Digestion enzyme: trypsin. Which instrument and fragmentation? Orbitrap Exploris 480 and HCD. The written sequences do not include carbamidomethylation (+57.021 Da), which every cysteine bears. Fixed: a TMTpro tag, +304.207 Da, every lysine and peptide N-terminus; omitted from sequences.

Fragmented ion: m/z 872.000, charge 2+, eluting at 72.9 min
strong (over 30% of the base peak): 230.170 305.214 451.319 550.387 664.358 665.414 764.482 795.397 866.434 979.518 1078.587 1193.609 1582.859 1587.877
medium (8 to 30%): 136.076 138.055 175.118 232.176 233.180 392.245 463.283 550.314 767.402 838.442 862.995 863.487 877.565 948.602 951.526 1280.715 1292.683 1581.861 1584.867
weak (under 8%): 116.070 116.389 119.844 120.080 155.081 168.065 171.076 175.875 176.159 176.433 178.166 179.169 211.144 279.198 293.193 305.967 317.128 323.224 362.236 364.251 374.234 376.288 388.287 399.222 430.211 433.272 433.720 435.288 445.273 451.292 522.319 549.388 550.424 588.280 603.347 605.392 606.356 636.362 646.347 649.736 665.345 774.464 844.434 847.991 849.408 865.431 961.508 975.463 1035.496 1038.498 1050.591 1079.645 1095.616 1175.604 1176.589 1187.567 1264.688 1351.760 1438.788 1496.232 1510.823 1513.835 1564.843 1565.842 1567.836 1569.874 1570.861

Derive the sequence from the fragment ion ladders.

Precursor m/z 872.000, charge 2+, neutral mass 1741.985 Da.

y series (read from the C-terminus; start 19.018, water plus a proton):
y1 451.319: +432.301 = K(+304.21)
y2 550.387: +99.068 = V
y3 665.414: +115.027 = D
y4 764.482: +99.068 = V
y5 877.565: +113.083 = L/I
y6 948.602: +71.037 = A
y7 1079.645: +131.043 = M
y9 1280.715: +201.070 = a gap that could be N + S
y10 1351.760: +71.045 = A
What is left from the last y ion to MH+: 391.23 = S with the terminal +304.21

Reading from the N-terminal end, the b series starts at a proton (1.007):
b1 392.245: +391.238 = S with the terminal +304.21
b2 463.283: +71.038 = A
b3 550.314: +87.031 = S
b4 664.358: +114.044 = N
b5 795.397: +131.039 = M
b6 866.434: +71.037 = A
b7 979.518: +113.084 = L/I
b8 1078.587: +99.069 = V
b9 1193.609: +115.022 = D
b10 1292.683: +99.074 = V
From the final b ion to the full peptide (MH+, water subtracted): 432.30 = K(+304.21)

SASNMAIVDVK matches; calculated mass 1741.989 Da. Note that the steps do not separate L from I.

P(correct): 99%
Ions assigned:
* 305.214 = tag ion
* 317.128 = int. NMA
* 364.251 = a1
* 392.245 = b1
* 399.222 = int. AIVD
* 430.211 = int. NMAI
* 435.288 = a2
* 445.273 = b2-18
* 451.319 = y1
* 463.283 = b2
* 522.319 = a3
* 550.314 = b3
* 550.387 = y2
* 636.362 = a4
* 646.347 = b4-18
* 664.358 = b4
* 665.414 = y3
* 764.482 = y4
* 767.402 = a5
* 795.397 = b5
* 838.442 = a6
* 849.408 = b6-17
* 862.995 = prec-18^2+
* 863.487 = prec-17^2+
* 866.434 = b6
* 877.565 = y5
* 948.602 = y6
* 951.526 = a7
* 961.508 = b7-18
* 979.518 = b7
* 1050.591 = a8
* 1078.587 = b8
* 1079.645 = y7
* 1175.604 = b9-18
* 1176.589 = b9-17
* 1193.609 = b9
* 1264.688 = a10
* 1280.715 = y9
* 1292.683 = b10
* 1351.760 = y10